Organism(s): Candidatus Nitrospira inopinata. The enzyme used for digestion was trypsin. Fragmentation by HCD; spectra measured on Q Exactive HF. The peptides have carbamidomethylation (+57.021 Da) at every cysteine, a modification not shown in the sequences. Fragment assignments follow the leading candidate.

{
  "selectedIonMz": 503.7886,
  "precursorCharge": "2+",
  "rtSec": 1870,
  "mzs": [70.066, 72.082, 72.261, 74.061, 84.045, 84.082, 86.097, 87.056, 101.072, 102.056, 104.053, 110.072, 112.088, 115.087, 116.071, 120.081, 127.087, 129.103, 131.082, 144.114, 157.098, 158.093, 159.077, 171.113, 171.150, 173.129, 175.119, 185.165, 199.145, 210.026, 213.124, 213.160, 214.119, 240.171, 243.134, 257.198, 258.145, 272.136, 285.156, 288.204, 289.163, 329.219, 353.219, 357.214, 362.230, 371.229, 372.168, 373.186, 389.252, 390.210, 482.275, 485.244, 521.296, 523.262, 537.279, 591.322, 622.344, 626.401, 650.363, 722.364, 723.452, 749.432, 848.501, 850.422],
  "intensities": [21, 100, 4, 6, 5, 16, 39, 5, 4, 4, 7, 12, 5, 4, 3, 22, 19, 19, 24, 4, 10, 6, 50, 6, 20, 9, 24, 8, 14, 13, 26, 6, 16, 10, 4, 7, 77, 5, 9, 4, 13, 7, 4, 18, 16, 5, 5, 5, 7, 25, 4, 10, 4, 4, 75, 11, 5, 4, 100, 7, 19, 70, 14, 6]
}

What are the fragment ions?
y1+ +R at 175.119, y3+ +GG at 289.163, y4+ +T at 390.210, y5+ +F at 537.279, y6+ +L at 650.363, y7+ +V at 749.432, y8+ +V at 848.501, b2+ +SA at 159.077, b3+ +V at 258.145, b4+ +V at 357.214, y1-NH3+ at 158.093, y3-NH3+ at 272.136, y4-NH3+ at 373.186, a2+ at 131.082, a4+ at 329.219, internal AV at 171.113, internal VV-CO at 171.150, internal VL-CO at 185.165, internal VV at 199.145, internal VL at 213.160, imm. V at 72.082, imm. T at 74.061, imm. L/I at 86.097, imm. R-NH3 at 112.088, imm. F at 120.081

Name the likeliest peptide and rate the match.
SAVVLFTGGR (confident, 99%)

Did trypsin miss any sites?
None present.

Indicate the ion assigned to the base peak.
mz=72.082; ion=imm. V; description=the immonium ion of valine